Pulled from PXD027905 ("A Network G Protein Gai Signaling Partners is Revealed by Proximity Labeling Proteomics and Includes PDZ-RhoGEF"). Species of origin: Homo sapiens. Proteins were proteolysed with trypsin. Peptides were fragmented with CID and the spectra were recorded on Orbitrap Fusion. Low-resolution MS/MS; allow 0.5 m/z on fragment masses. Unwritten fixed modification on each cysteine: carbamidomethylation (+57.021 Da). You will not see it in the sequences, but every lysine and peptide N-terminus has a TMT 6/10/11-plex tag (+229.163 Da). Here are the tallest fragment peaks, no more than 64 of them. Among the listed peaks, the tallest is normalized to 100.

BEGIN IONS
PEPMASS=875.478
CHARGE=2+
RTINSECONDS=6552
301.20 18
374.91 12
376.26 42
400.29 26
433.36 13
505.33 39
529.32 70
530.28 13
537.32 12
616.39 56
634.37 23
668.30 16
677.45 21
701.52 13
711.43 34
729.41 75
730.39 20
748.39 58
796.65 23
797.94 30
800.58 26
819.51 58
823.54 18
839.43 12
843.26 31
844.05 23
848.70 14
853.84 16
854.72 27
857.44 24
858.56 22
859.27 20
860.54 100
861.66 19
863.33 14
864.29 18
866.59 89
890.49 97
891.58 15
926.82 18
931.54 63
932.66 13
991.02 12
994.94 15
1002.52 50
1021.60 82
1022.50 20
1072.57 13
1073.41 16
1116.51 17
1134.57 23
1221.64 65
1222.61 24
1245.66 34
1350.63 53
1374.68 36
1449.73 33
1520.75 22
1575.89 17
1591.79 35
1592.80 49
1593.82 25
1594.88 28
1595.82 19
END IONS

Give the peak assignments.
376.26 [y1]; 505.33 [y2]; 634.37 [y3]; 748.39 [y4]; 819.51 [y5]; 890.49 [y6]; 1021.60 [y7]; 1134.57 [y8]; 1221.64 [y9]; 1350.63 [y10]; 1449.73 [y11]; 301.20 [b1]; 400.29 [b2]; 529.32 [b3]; 616.39 [b4]; 729.41 [b5]; 860.54 [b6]; 931.54 [b7]; 1002.52 [b8]; 1116.51 [b9]; 1245.66 [b10]; 1374.68 [b11]; 711.43 [b5-H2O]; 701.52 [a5]; 866.59 [precursor-H2O++]; 530.28 [b3 iso1]; 861.66 [b6 iso1]; 891.58 [y6 iso1]; 932.66 [b7 iso1]; 1022.50 [y7 iso1]; 1222.61 [y9 iso1]

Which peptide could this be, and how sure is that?
AVESLMAANEEK - 99%

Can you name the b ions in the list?
b1, b2, b3, b4, b5, b6, b7, b8, b9, b10 and b11.

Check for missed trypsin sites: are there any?
Count: 0.

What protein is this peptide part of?
Liprin-beta-1 (PPFIBP1, Q86W92), residues 311 to 322.

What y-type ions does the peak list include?
y1, y2, y3, y4, y5, y6, y7, y8, y9, y10 and y11.